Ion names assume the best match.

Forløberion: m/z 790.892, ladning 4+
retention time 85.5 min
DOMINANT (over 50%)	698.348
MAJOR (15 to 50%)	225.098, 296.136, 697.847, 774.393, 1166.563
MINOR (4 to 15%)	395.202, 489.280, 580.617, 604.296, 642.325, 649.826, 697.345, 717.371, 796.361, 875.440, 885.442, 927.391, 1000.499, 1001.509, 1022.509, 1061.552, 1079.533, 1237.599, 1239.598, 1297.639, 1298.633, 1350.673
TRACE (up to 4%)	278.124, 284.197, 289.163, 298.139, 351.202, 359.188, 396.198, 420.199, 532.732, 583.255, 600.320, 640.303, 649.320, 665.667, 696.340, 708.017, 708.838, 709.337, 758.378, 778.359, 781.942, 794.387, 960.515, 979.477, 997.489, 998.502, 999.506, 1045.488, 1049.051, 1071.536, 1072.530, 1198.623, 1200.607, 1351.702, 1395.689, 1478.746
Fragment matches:
m/z 289.163: y3
m/z 489.280: y5
m/z 717.371: y7
m/z 359.188: y7 2+
m/z 774.393: y8
m/z 875.440: y9
m/z 1022.509: y10
m/z 1079.533: y11
m/z 1166.563: y12
m/z 1237.599: y13
m/z 1350.673: y14
m/z 1478.746: y16
m/z 885.442: y19 2+
m/z 1049.051: y22 2+
m/z 979.477: y31 3+
m/z 225.098: b2
m/z 296.136: b3
m/z 395.202: b4
m/z 796.361: b9
m/z 927.391: b10
m/z 532.732: b11 2+
m/z 583.255: b12 2+
m/z 696.340: b14 2+
m/z 580.617: b18 3+
m/z 604.296: b19 3+
m/z 665.667: b21 3+
m/z 278.124: b3-H2O
m/z 420.199: int PGHGA
Candidate sequences:
* SHAVGTAGDMHTLLPGHGALASGFTGPMSLGGR - almost certain
Chemical formula: C135H214N42O42S2 | Share of listed intensity explained: 46% | From protein: Transcription factor E2-alpha (TCF3, P15923) | Residues: 406-438 | Order taken from the database: S1-H2, G5-D9, P15-H17, P27-M28, S29-L30, G31-R33

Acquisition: The biological material was derived from Homo sapiens. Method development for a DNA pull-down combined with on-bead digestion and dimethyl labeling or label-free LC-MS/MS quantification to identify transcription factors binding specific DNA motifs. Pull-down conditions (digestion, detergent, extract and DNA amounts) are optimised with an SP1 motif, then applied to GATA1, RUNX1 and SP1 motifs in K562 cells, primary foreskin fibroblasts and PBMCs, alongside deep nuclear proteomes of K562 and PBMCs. Protease: trypsin. Dissociation method: HCD.